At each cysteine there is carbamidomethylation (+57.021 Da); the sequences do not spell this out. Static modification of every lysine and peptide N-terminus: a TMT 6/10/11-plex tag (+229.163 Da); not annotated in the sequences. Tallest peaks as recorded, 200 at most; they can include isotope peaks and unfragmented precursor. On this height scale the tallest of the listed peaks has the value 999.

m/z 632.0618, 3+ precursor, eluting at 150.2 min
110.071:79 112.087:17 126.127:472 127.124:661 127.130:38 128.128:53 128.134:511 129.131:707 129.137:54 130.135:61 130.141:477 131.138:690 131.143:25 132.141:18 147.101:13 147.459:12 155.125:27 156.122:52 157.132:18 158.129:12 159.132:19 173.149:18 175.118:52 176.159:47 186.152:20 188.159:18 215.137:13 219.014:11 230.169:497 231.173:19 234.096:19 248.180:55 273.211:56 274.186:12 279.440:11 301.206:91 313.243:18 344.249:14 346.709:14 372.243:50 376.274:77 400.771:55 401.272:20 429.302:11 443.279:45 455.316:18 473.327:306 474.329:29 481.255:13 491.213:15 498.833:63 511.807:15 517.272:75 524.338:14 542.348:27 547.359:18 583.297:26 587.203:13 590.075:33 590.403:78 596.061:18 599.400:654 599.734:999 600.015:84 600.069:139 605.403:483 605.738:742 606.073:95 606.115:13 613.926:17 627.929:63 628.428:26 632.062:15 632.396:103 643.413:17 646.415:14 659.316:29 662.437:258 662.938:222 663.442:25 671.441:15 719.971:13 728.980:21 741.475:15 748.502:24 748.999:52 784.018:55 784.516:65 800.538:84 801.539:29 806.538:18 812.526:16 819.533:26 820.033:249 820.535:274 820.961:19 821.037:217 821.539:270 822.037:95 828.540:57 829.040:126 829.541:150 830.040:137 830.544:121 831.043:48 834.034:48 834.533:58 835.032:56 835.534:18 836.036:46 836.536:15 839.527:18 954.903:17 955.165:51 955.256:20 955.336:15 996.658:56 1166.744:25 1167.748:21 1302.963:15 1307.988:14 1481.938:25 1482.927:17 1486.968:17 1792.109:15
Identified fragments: [(376.274, "y1 +K"), (473.327, "y2 +P"), (301.206, "b1 +A"), (372.243, "b2 +A"), (443.279, "b3 +A"), (800.538, "b4 +K"), (400.771, "b4++"), (627.929, "b6++ +PK"), (455.316, "y2-H2O"), (542.348, "y3-H3PO4"), (996.658, "y5-H3PO4"), (498.833, "y5-H3PO4++"), (748.502, "y8-H3PO4++"), (662.437, "b7-H3PO4++"), (273.211, "a1"), (344.249, "a2"), (599.400, "precursor-H3PO4+++"), (632.062, "precursor+++"), (230.169, "intact tag"), (126.127, "tag reporter"), (127.124, "tag reporter"), (127.130, "tag reporter"), (128.128, "tag reporter"), (128.134, "tag reporter"), (129.131, "tag reporter"), (129.137, "tag reporter"), (130.135, "tag reporter"), (130.141, "tag reporter"), (131.138, "tag reporter"), (131.143, "tag reporter"), (132.141, "tag reporter 13C"), (231.173, "intact tag 13C"), (401.272, "b4++ 13C"), (474.329, "y2 13C"), (599.734, "precursor-H3PO4+++ 13C"), (600.069, "precursor-H3PO4+++ 13C2"), (628.428, "b6++ 13C"), (662.938, "b7-H3PO4++ 13C"), (663.442, "b7-H3PO4++ 13C2"), (801.539, "b4 13C")]
Sequence: AAAKPKS[Phospho]PK
Certainty: 99%
Modifications: phosphorylation on S7; Precursor error: +0.6 ppm; Bond coverage: 7 of 8; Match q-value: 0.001; Species: Chlamydomonas reinhardtii; Measured neutral mass: 1893.164 Da; Residues whose order the peaks leave open: P5-K6

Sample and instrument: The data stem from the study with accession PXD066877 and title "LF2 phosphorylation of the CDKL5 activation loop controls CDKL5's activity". The biological material was derived from Chlamydomonas reinhardtii. Recorded for this sample: method: TMT 6-plex, Q Exactive Plus. The proteins underwent trypsin digestion. Fragmentation was carried out by HCD.